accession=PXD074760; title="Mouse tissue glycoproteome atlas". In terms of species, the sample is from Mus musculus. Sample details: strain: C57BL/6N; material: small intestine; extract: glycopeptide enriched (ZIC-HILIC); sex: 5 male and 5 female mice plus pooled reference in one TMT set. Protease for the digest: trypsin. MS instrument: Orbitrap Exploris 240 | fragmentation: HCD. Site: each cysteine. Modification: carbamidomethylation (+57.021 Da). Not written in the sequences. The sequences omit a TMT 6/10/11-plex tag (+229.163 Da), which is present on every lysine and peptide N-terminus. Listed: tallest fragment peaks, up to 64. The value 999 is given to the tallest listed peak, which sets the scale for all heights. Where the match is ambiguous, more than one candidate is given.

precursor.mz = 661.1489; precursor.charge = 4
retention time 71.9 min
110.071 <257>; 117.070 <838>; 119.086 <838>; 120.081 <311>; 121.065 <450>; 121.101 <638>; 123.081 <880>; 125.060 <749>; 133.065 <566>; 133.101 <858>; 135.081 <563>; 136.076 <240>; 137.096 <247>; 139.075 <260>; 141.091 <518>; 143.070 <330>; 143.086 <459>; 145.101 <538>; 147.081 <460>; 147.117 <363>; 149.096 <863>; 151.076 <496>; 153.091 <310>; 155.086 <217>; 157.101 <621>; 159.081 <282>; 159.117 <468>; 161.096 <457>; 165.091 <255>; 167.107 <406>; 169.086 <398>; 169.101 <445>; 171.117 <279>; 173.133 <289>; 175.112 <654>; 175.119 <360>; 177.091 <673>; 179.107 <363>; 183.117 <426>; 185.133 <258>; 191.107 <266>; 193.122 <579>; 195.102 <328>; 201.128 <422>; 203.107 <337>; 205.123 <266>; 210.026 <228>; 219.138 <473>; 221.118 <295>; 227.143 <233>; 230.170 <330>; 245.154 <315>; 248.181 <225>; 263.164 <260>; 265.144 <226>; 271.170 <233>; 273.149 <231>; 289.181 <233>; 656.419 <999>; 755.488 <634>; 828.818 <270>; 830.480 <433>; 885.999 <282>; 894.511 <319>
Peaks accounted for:
y1 175.119
y13^2 830.480
y14^2 894.511
b4 656.419
b5 755.488
y14-NH3^2 885.999
cleaved tag 230.170
Candidates, best first: {"ALLEVVQSGGKNIELAVMRR": 0.90}
Elemental formula: C110[13C]8H207N31[15N]2O32S
Theoretical neutral mass: 2640.5515 Da
Explained intensity: 12%
Cleavages seen: 5 of 19
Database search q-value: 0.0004
Source protein: Proteasome subunit alpha type-7 (Psma7, Q9Z2U0)
Protein positions: 194-213
Protein's organism: Mus musculus
Order taken from the database: A1-E4, S8-R19